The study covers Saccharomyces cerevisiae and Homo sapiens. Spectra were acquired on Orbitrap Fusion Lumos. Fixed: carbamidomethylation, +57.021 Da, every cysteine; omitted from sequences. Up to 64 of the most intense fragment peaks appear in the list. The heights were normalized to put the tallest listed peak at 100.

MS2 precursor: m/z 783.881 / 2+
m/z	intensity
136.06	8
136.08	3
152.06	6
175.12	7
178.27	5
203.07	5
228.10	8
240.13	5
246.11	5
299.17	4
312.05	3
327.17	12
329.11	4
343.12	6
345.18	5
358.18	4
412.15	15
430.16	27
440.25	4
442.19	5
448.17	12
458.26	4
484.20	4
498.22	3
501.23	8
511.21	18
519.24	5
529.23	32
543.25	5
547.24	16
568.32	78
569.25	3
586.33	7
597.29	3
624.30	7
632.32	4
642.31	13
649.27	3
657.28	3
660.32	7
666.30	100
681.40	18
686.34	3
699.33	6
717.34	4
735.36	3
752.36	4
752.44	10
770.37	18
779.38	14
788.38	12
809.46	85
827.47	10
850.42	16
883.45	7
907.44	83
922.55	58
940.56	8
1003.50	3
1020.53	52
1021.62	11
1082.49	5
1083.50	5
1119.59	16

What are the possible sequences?
SDSGTVLGAIPLNS(ph)R
Match probability: 99%

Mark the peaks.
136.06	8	none
136.08	3	none
152.06	6	none
175.12	7	y1
178.27	5	none
203.07	5	b2
228.10	8	internal SGT-H2O
240.13	5	none
246.11	5	internal SGT
299.17	4	none
312.05	3	none
327.17	12	none
329.11	4	b4-H2O
343.12	6	none
345.18	5	internal SGTV
358.18	4	y3-H3PO4
412.15	15	none
430.16	27	b5-H2O
440.25	4	none
442.19	5	none
448.17	12	b5
458.26	4	none
484.20	4	none
498.22	3	none
501.23	8	none
511.21	18	none
519.24	5	a6
529.23	32	b6-H2O
543.25	5	none
547.24	16	b6
568.32	78	y5-H3PO4
569.25	3	y4
586.33	7	none
597.29	3	none
624.30	7	none
632.32	4	a7
642.31	13	b7-H2O
649.27	3	y5-NH3
657.28	3	none
660.32	7	b7
666.30	100	y5
681.40	18	y6-H3PO4
686.34	3	none
699.33	6	b8-H2O
717.34	4	b8
735.36	3	none
752.36	4	none
752.44	10	y7-H3PO4
770.37	18	b9-H2O
779.38	14	y6
788.38	12	b9
809.46	85	y8-H3PO4
827.47	10	none
850.42	16	y7
883.45	7	b10-H2O
907.44	83	y8
922.55	58	y9-H3PO4
940.56	8	none
1003.50	3	y9-NH3
1020.53	52	y9
1021.62	11	y10-H3PO4
1082.49	5	none
1083.50	5	none
1119.59	16	y10

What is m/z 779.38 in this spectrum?
The signal at m/z 779.38 corresponds to y6, namely the last 6 residues (IPLNSR), charge 1+.

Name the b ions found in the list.
b2, b5, b6, b7, b8 and b9.

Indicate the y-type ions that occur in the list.
y1, y4, y5, y6, y7, y8, y9 and y10.

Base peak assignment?
m/z 666.30 corresponds to y5, i.e. the last 5 residues (PLNSR), charge 1+.